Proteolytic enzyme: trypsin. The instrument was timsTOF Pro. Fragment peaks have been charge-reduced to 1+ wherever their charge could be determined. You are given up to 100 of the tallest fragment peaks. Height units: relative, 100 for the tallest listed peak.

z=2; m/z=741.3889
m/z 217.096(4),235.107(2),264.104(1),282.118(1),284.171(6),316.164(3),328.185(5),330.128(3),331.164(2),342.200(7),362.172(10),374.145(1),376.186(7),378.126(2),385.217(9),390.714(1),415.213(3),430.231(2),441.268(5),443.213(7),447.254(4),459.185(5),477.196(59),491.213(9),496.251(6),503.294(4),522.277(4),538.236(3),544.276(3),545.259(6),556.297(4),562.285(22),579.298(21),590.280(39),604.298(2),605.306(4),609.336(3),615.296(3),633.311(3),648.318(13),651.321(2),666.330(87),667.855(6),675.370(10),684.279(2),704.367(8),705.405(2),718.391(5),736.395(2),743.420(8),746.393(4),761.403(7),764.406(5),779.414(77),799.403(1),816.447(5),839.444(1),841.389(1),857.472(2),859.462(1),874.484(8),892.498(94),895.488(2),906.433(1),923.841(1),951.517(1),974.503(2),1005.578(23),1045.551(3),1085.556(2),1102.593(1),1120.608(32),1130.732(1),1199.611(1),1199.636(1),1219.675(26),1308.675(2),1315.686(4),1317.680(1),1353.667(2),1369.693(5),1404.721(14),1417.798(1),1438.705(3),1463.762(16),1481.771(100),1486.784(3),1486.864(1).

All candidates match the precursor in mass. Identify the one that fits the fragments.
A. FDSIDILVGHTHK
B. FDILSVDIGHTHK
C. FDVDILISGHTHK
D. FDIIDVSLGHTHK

C fits best.

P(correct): 0.99
Matched peaks: 1481.771: p, 892.498: y8, 666.330: y6, 779.414: y7, 477.196: b4, 590.280: b5, 1120.608: y10, 1219.675: y11, 1005.578: y9, 562.285: a5, 579.298: y5, 648.318: y6-H2O, 362.172: b3, 385.217: y3, 874.484: y8-H2O, 443.213: DVDI internal, 342.200: DIL internal, 761.403: y7-H2O, 284.171: y2, 667.855: y12++, 328.185: VDI internal, 816.447: b7, 441.268: VDIL internal, 459.185: b4-H2O, 522.277: y4, 503.294: y9++, 330.128: DVD internal, 235.107: a2, 282.118: SGH internal, 1102.593: y10-H2O